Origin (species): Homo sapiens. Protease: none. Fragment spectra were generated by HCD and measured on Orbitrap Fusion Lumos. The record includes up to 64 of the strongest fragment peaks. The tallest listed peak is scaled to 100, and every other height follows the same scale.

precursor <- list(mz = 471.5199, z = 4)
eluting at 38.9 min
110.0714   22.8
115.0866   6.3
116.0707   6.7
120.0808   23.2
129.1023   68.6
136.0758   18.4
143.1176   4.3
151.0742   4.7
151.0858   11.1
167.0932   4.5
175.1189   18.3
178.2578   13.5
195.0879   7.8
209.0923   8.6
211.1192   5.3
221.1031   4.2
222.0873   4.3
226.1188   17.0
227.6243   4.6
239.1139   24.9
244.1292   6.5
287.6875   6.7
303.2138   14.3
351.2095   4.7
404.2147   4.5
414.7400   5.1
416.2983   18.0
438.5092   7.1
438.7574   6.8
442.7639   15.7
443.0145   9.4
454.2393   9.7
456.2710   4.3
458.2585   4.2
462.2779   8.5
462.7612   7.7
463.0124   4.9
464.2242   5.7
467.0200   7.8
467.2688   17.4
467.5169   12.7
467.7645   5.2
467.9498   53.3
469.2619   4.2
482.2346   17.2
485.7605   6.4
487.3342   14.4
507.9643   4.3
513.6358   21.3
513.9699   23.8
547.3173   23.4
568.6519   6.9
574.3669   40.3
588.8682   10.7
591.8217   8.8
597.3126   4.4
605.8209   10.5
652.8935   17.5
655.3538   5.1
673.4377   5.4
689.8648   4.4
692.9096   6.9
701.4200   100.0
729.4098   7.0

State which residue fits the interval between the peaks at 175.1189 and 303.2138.
It works out to 128.0949, which fits lysine (K) (residue mass 128.0950).

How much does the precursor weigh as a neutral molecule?
Applying (m/z − 1.00728) × 4 yields 1882.050 Da.

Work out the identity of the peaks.
175.12: y1 +R, 303.21: y2 +K, 416.30: y3 +L, 487.33: y4 +A, 574.37: y5 +S, 287.69: y5^2, 673.44: y6 +V, 588.87: y10^2, 652.89: y11^2 +Q, 701.42: y12^2 +P, 467.95: y12^3, 513.64: y13^3 +H, 547.32: y14^3 +T, 442.76: y15^4 +K, 244.13: b2 +DK, 482.23: b4 +TH, 605.82: b10^2, 404.21: b10^3, 655.35: b11^2 +V, 692.91: y12-NH3^2, 226.12: b2-H2O, 464.22: b4-H2O, 597.31: b10-NH3^2, 689.86: b12-H2O^2, 454.24: a4, 467.02: precursor-H2O^4, 467.27: precursor-NH3^4, 211.12: int(TH-CO), 221.10: int(TH-H2O), 239.11: int(TH), 110.07: imm. H, 120.08: imm. F, 443.01: y15^4 iso1, 467.52: precursor-NH3^4 iso1, 467.76: precursor-NH3^4 iso2, 513.97: y13^3 iso1

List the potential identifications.
DKTHPQFRSIVSALKR (high, 98%)